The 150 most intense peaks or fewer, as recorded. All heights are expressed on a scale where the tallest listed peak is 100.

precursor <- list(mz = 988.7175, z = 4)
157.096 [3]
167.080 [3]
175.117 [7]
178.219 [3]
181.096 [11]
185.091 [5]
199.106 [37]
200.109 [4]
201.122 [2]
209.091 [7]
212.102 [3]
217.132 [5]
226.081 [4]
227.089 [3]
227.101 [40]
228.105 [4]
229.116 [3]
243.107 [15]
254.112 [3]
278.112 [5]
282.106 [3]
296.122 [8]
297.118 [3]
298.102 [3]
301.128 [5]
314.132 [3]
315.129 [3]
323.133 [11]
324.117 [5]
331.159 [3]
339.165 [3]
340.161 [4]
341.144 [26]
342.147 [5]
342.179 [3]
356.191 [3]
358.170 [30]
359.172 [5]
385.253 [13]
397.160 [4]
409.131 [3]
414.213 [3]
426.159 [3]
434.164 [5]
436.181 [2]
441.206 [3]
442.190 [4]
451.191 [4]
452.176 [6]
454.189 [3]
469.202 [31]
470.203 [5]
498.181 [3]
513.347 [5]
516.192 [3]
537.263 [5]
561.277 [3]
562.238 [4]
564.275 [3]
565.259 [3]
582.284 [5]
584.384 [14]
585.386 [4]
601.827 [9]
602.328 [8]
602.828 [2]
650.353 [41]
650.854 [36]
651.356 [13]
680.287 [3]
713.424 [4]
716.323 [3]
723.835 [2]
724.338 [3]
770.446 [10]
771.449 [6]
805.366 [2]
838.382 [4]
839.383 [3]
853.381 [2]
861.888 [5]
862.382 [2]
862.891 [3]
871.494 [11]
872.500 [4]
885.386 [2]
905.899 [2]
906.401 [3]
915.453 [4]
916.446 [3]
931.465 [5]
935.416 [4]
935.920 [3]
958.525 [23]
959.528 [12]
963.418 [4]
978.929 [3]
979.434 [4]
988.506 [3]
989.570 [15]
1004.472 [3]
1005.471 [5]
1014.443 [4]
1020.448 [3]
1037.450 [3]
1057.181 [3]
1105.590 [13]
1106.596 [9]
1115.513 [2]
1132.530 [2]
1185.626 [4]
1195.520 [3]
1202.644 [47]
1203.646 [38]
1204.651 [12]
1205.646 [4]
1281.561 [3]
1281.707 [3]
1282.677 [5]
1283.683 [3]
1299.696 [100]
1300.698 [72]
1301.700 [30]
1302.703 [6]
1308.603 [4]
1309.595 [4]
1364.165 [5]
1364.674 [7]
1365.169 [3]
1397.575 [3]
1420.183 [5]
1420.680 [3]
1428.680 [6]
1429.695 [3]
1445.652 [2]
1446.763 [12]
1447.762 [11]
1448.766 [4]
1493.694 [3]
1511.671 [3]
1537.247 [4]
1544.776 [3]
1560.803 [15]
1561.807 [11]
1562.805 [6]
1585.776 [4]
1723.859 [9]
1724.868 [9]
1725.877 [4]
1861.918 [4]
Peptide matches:
1. [Delta:H(2)C(2)]-EANQIDSPSEQGEEKFYLHYNFPPFSTGEAKPLR: 80%
Observed mass: 3950.841 Da
Interpreted peaks:
y12: 1299.696
y12 M+1: 1300.698
y11: 1202.644
y12 2+: 650.353
b2: 227.101
y11 M+1: 1203.646
a2: 199.106
y12 2+ M+1: 650.854
b4: 469.202
y12 M+2: 1301.700
b3: 341.144
y9: 958.525
y14: 1560.803
int(NQ): 243.107
y5: 584.384
y3: 385.253
y12 2+ M+2: 651.356
y10: 1105.590
y13: 1446.763
y11 M+2: 1204.651
y9 M+1: 959.528
y14 M+1: 1561.807
y8: 871.494
y13 M+1: 1447.762
b3-H2O: 323.133
y7: 770.446
y10 M+1: 1106.596
y15 M+1: 1724.868
y11 2+: 601.827
y15: 1723.859
y11 2+ M+1: 602.328
int(PSE-H2O): 296.122
y1: 175.117
y23 2+ M+1: 1364.674
b2-H2O: 209.091
b4-NH3: 452.176
y14 M+2: 1562.805
y7 M+1: 771.449
y12 M+3: 1302.703
b5: 582.284
y4: 513.347
int(HY): 301.128
b3 M+1: 342.147
b4 M+1: 470.203
y12-NH3: 1282.677
y23 2+: 1364.165
int(YN): 278.112
int(SP): 185.091
b3-NH3: 324.117
y13 M+2: 1448.766
y8 M+1: 872.500
int(PSEQ): 442.190
y15 M+2: 1725.877
y11 M+3: 1205.646
b2 M+1: 228.105
y11-NH3: 1185.626
b4-H2O: 451.191
a2 M+1: 200.109
int(HYNF): 562.238
y5 M+1: 585.386
y6: 713.424
int(SP-CO): 157.096
int(EQG-H2O): 297.118
int(YLH): 414.213
y12-NH3 M+1: 1283.683
int(PSE): 314.132
int(SP-H2O): 167.080
int(NQI): 356.191
b6-NH3: 680.287
b5-H2O: 564.275
y23 2+ M+2: 1365.169
int(EQG): 315.129
b5-NH3: 565.259
int(FPP): 342.179
a4: 441.206
int(FYLH): 561.277
int(ID): 229.116
y11 2+ M+2: 602.828
int(ID-CO): 201.122

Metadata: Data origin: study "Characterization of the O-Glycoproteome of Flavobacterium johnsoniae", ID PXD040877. In terms of species, the sample is from Flavobacterium johnsoniae UW101. Experimental condition: strain: UW101; material: soluble fraction; extract: SDS-PAGE gel bands, trypsin digest. Proteolysis: trypsin. The mass spectrometer was Orbitrap Fusion Lumos.